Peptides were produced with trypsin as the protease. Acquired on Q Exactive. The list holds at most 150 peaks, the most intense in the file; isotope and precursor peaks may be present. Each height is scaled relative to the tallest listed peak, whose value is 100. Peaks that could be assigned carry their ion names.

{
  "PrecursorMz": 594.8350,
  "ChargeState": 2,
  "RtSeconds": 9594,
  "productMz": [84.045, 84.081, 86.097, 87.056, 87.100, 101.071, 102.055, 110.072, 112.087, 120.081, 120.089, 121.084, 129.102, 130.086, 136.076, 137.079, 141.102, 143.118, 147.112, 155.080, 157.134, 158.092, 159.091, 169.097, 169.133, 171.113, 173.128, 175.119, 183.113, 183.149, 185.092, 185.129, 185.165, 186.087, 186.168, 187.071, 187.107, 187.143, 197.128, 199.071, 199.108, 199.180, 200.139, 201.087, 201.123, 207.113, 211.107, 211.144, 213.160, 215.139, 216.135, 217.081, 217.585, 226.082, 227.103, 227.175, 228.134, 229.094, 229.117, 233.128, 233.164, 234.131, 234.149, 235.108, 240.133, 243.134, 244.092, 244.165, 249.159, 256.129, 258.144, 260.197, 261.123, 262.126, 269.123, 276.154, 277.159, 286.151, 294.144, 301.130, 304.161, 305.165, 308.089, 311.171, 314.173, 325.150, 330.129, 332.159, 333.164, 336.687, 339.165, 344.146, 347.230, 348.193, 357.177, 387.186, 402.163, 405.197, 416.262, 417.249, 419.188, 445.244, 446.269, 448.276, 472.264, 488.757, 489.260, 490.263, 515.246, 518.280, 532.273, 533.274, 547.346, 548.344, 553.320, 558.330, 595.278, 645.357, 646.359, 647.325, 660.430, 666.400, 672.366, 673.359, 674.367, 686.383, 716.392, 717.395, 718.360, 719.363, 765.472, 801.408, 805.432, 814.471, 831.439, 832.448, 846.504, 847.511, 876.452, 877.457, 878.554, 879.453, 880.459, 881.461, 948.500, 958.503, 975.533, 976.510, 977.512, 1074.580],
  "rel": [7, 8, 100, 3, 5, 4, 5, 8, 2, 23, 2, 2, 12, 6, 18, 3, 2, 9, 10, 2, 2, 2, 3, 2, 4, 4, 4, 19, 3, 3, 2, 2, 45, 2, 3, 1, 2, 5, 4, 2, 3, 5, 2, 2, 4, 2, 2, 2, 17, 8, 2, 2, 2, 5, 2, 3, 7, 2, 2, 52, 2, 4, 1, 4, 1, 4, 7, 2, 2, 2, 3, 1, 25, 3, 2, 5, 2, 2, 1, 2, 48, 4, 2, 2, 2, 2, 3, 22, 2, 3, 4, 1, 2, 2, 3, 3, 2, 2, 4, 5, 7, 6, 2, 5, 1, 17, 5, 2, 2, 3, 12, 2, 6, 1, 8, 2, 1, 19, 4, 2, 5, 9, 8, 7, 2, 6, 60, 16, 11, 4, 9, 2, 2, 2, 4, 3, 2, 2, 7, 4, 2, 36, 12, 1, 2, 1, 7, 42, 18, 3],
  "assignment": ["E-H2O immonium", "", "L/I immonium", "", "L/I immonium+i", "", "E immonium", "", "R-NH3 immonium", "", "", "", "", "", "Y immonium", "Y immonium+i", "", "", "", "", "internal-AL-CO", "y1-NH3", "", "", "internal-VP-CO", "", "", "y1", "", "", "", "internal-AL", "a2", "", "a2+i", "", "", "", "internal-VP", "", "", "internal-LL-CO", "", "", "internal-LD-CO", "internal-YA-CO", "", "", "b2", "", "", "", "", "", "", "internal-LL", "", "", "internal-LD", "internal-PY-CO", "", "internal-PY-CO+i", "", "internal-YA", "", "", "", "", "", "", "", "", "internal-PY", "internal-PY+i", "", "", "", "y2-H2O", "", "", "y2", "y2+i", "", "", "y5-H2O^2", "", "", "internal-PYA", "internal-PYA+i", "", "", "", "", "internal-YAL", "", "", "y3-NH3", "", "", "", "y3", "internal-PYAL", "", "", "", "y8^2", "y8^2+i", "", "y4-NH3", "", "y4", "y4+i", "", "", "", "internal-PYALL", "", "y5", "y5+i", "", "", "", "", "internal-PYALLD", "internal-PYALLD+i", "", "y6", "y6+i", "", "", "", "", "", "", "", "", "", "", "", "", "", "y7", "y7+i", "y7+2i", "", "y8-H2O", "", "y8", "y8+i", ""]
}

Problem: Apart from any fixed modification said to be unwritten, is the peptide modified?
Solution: No modification to report.

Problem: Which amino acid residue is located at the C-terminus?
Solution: R, arginine.

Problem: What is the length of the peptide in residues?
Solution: Peptide length = 10 residues.

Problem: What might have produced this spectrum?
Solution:
* LVPYALLDER | 99%

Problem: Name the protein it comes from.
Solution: Ryanodine receptor 3-like isoform X1 (LOC101884734, A0AC58HPX6), residues 1022 to 1031; it is shared, with other genes numbering 1.